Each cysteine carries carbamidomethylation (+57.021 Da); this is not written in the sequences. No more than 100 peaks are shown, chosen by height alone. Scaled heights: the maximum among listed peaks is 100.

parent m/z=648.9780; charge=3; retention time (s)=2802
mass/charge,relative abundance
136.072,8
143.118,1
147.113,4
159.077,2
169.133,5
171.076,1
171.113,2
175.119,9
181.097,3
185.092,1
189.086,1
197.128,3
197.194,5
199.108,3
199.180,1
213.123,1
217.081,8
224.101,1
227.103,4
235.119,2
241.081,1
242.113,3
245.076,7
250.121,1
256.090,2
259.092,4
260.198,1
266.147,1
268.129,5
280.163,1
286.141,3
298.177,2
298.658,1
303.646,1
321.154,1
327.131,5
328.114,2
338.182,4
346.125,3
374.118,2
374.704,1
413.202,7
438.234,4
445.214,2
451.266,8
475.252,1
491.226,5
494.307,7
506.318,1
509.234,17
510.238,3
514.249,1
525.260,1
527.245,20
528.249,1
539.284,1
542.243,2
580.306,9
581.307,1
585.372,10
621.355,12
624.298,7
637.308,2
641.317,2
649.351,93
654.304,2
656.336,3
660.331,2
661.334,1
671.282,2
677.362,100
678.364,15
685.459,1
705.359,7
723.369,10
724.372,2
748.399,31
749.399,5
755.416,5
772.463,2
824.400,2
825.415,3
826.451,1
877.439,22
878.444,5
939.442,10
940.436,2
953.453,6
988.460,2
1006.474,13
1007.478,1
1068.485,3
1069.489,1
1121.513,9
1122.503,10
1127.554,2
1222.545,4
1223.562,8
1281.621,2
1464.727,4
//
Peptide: PTSPGSPVTDEEAPELYR - very high, 99%
Modifications: none
Calculated mass: 1943.9113 Da
Error: +0.5 ppm
Share of listed intensity explained: 64%
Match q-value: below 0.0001
From protein: DUF7907 domain-containing protein (SMACR_09233, A0A8S8ZDT7)
Observed mass: 1943.912 Da
Order not shown by the fragments: P1-T2, P4-S6
Fragment ions: 169.133 (int(PV-CO)) | 171.076 (int(TS-H2O)) | 171.113 (a2) | 175.119 (y1) | 181.097 (b2-H2O) | 185.092 (int(SP)) | 189.086 (int(TS)) | 197.128 (int(PV)) | 199.108 (b2) | 217.081 (int(TD)) | 224.101 (int(SPG-H2O)) | 227.103 (int(PE)) | 241.081 (int(EE-H2O)) | 242.113 (int(SPG)) | 245.076 (int(DE)) | 259.092 (int(EE)) | 268.129 (b3-H2O) | 280.163 (int(PVT-H2O)) | 286.141 (b3) | 298.177 (int(PVT)) | 321.154 (y2-NH3) | 328.114 (int(TDE-H2O)) | 338.182 (y2) | 346.125 (int(TDE)) | 374.118 (int(DEE)) | 374.704 (y6(2+)) | 413.202 (int(PVTD)) | 438.234 (int(PGSPV)) | 451.266 (y3) | 509.234 (b6-H2O) | 510.238 (b6-H2O isotope) | 527.245 (b6) | 528.249 (b6 isotope) | 539.284 (int(PGSPVT)) | 542.243 (int(PVTDE)) | 580.306 (y4) | 581.307 (y4 isotope) | 624.298 (b7) | 660.331 (y5-NH3) | 661.334 (y5-NH3 isotope) | 677.362 (y5) | 678.364 (y5 isotope) | 705.359 (b8-H2O) | 723.369 (b8) | 724.372 (b8 isotope) | 748.399 (y6) | 749.399 (y6 isotope) | 877.439 (y7) | 878.444 (y7 isotope) | 939.442 (b10) | 1006.474 (y8) | 1007.478 (y8 isotope) | 1068.485 (b11) | 1069.489 (b11 isotope) | 1121.513 (y9) | 1222.545 (y10)

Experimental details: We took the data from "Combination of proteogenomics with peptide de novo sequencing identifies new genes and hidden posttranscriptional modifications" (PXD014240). The sample material stems from Sordaria macrospora. Sample details: strain: R19027 (wild type); genotype: wild type; genome: PRJNA391581; material: mycelium; time: 7 days; medium: BMM liquid medium; method: trypsin digestion, pH 8. Peptides were produced with trypsin as the protease.